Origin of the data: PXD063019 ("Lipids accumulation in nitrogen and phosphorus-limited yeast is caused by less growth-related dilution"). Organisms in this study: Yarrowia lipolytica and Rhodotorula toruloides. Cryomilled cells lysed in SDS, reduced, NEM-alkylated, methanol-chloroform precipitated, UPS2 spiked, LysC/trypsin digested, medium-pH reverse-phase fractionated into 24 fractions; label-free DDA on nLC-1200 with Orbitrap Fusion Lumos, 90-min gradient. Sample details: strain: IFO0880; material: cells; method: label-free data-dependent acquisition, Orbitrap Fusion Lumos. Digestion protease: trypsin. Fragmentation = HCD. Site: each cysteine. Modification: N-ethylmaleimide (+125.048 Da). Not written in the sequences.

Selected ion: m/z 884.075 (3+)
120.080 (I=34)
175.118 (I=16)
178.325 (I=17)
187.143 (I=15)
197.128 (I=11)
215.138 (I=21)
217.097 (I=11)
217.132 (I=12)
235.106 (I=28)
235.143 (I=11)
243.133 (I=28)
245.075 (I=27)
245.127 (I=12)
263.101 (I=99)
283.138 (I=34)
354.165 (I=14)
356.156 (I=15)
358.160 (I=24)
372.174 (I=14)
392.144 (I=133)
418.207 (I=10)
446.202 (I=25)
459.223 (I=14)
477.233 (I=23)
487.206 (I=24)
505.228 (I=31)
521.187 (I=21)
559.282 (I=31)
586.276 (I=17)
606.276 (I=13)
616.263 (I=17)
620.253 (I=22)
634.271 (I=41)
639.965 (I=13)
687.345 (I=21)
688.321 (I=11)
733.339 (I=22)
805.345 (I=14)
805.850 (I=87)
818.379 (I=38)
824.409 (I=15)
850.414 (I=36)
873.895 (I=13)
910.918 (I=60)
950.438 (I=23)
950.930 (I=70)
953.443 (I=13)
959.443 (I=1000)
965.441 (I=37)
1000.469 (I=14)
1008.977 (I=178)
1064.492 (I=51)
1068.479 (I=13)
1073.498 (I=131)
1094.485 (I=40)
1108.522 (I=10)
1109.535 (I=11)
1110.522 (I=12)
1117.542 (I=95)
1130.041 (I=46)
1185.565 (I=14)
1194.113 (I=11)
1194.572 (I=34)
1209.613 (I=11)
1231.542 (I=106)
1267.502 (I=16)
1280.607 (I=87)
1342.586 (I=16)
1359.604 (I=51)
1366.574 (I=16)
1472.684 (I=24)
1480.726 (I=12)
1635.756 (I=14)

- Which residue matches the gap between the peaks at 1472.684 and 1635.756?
  Taking the difference yields 163.072, in agreement with tyrosine (Y), residue mass 163.063.

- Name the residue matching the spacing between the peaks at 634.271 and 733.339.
  The step is 99.068; valine (V) has residue mass 99.068 and matches it.

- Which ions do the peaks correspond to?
  y1 +R at 175.118, y7 at 850.414, y8 +D at 965.441, y9 +E at 1094.485, y10 +H at 1231.542, y11 +Q at 1359.604, y12 +L at 1472.684, y13 +Y at 1635.756, y13++ at 818.379, y15++ +GQ at 910.918, y16++ +P at 959.443, y17++ +V at 1008.977, y18++ +E at 1073.498, y19++ +I at 1130.041, y20++ +E at 1194.572, b2 +FD at 263.101, b3 +E at 392.144, b4 +I at 505.228, b5 +E at 634.271, b6 +V at 733.339, y11-NH3 at 1342.586, y14-NH3++ at 873.895, y16-H2O++ at 950.438, y16-NH3++ at 950.930, y17-NH3++ at 1000.469, y18-H2O++ at 1064.492, y20-H2O++ at 1185.565, b5-H2O at 616.263, a2 at 235.106, a4 at 477.233, a5 at 606.276, internal VP at 197.128, internal EI-CO at 215.138, internal EI at 243.133, internal DE at 245.075, internal PGQ at 283.138, internal EIE-H2O at 354.165, internal DEI at 358.160, internal EIE at 372.174, internal PGQY at 446.202, internal DEIE at 487.206, internal PGQYLQ at 687.345, imm. F at 120.080

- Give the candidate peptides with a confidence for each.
  1. FDEIEVPGQYLQHEDSNNNFVR [0.99]

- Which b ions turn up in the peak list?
  b2, b3, b4, b5 and b6.